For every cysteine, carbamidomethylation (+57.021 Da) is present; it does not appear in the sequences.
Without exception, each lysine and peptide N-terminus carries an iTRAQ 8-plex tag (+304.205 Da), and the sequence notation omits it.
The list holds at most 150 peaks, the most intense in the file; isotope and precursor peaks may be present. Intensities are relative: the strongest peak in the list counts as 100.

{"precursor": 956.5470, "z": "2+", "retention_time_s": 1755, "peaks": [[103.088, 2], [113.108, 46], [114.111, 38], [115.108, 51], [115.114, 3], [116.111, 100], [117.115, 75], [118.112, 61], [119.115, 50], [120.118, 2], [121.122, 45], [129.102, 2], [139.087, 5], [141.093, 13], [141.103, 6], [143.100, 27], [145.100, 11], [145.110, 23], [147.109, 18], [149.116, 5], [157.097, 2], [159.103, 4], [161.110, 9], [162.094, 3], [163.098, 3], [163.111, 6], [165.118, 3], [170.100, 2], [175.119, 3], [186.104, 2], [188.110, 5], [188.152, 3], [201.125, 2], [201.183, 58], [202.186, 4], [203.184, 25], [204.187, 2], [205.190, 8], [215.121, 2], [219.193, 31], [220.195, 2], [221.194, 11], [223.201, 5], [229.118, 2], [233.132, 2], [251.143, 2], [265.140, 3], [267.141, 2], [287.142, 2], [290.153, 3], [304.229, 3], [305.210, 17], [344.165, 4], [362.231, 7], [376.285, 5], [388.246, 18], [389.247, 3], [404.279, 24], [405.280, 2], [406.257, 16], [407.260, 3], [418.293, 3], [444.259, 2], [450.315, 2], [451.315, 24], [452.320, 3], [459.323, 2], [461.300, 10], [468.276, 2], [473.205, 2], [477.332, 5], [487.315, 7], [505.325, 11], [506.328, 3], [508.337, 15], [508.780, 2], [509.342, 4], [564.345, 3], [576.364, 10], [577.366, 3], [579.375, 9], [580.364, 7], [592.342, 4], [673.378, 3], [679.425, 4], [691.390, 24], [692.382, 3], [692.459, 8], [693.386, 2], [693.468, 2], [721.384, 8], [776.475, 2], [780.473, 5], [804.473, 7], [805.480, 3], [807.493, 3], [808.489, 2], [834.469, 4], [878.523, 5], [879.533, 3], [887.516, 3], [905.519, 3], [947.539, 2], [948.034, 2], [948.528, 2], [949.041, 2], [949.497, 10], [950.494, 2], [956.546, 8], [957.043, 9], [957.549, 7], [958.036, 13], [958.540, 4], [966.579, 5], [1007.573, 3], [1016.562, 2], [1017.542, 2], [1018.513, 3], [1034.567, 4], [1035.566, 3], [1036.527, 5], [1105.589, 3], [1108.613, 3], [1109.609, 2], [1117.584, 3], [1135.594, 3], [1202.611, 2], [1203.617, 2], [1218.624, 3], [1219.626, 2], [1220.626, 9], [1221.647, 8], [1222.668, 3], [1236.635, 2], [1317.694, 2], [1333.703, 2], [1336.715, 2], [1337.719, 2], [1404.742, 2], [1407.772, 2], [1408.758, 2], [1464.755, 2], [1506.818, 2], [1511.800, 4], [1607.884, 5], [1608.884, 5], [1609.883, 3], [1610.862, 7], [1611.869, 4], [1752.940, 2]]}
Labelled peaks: y1 at 451.32 | y2 at 508.34 | y3 at 579.38 | y4 at 692.46 | y5 at 807.49 | y6 at 878.52 | y7 at 1007.57 | y8 at 1108.61 | y10 at 1336.72 | y11 at 1407.77 | y12 at 1506.82 | b1 at 406.26 | b2 at 505.33 | b3 at 576.36 | b4 at 691.39 | b5 at 804.47 | b6 at 905.52 | b7 at 1034.57 | b8 at 1105.59 | b9 at 1220.63 | b10 at 1333.70 | b11 at 1404.74 | b2-H2O at 487.32 | b4-H2O at 673.38 | b6-H2O at 887.52 | b7-H2O at 1016.56 | b7-NH3 at 1017.54 | b9-H2O at 1202.61 | a2 at 477.33 | a5 at 776.48 | prec-H2O 2+ at 947.54 | prec 2+ at 956.55 | tag ion at 305.21 | reporter at 113.11 | reporter at 114.11 | reporter at 115.11 | reporter at 115.11 | reporter at 116.11 | reporter at 117.12 | reporter at 118.11 | reporter at 119.12 | reporter at 120.12 | reporter at 121.12 | b1 13C at 407.26 | y1 13C at 452.32 | b2 13C at 506.33 | y2 13C at 509.34 | b3 13C at 577.37 | y4 13C at 693.47 | b5 13C at 805.48 | y6 13C at 879.53 | prec-H2O 2+ 13C at 948.03 | prec-H2O 2+ 13C2 at 948.53 | prec 2+ 13C at 957.04 | prec 2+ 13C2 at 957.55 | b7 13C at 1035.57 | y8 13C at 1109.61 | b9-H2O 13C at 1203.62 | y10 13C at 1337.72
Peptide call: TVAN[+0.9840]LTEADLAGK (very high)
Modifications: deamidation on N4
Molecular formula: C69[13C]14H142N20[15N]2O28
Monoisotopic mass: 1911.0774 Da
Precursor mass error: +1.1 ppm
Share of listed intensity explained: 57%

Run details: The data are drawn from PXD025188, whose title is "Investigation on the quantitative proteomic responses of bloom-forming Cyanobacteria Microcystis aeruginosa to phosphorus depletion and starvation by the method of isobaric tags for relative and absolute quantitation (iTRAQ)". organism=Microcystis aeruginosa. Recorded for this sample: strain: FACHB-905; material: cells; medium: BG-11 with varied phosphorus; time: 7 days; mixed conditions: phosphorus 5.4 mg/L (2 replicates), 0.054 mg/L (3 replicates), 0 mg/L (3 replicates); fraction: SCX fraction 5. Protein digestion was performed with trypsin. Fragmentation by HCD; spectra measured on Q Exactive HF.